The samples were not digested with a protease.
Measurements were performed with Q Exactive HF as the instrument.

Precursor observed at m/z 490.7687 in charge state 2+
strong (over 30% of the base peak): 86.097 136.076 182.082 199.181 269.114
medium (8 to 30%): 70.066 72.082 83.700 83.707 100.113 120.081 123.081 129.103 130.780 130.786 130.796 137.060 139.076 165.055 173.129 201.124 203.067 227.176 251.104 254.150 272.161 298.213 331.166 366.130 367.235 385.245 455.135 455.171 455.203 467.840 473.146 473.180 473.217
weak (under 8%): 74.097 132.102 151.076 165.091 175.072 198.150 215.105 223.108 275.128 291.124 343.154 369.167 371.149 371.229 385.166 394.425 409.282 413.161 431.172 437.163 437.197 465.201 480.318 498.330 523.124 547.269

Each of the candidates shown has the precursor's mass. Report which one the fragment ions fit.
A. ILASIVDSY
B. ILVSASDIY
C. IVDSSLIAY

A, namely ILASIVDSY. b and y ions matched to peaks: 6 for A, 2 for B and 1 for C.

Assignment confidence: 0.99
Peak labels:
72.08 imm. V
86.10 imm. L/I
136.08 imm. Y
173.13 int(SI-28)
175.07 int(DS-28)
182.08 y(1)
199.18 a(2)
201.12 int(SI)
203.07 int(DS)
215.11 int(VD)
227.18 b(2)
251.10 y(2)-18
254.15 int(LAS-18)
269.11 y(2)
272.16 int(LAS)
298.21 b(3)
366.13 y(3)-18
367.24 b(4)-18
371.23 int(ASIV)
385.25 b(4)
465.20 y(4)-18
480.32 b(5)-18
498.33 b(5)